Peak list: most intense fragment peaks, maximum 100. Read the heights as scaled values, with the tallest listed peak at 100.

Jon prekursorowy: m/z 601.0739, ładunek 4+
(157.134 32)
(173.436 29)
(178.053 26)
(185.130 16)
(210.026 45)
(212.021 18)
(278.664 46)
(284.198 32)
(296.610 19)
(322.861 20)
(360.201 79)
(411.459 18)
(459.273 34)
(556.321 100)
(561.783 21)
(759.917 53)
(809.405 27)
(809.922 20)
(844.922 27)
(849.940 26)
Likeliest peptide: ALVLPHIASHHQVDPTEPVGGAR, 0.90
Mods: none | Molecular formula: C106H169N33O31 | Monoisotopic mass: 2400.2662 Da | Intensity explained: 57% | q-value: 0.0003 | Protein match: Retrotransposon-derived protein PEG10 (PEG10, Q86TG7) | Protein positions: 256-278 | Observed mass: 2400.266 Da | Residues the ladder does not order: A1-L2, L4-D14, P15-E17, G20-R23
Identified fragments: y4 (360.201); y5 (459.273); y6 (556.321); y6 2+ (278.664); b2 (185.130); b3 (284.198); b14 2+ (759.917); a2 (157.134)

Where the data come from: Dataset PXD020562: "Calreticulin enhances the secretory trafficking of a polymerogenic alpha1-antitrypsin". This one is from Homo sapiens. Sample conditions: strain: Huh7.5; material: hepatoma cells; treatment: transfected with eYFP-ATZ; extract: GFP-Trap pull-down of eYFP-ATZ. Proteins were digested with trypsin. Ion dissociation was performed by HCD.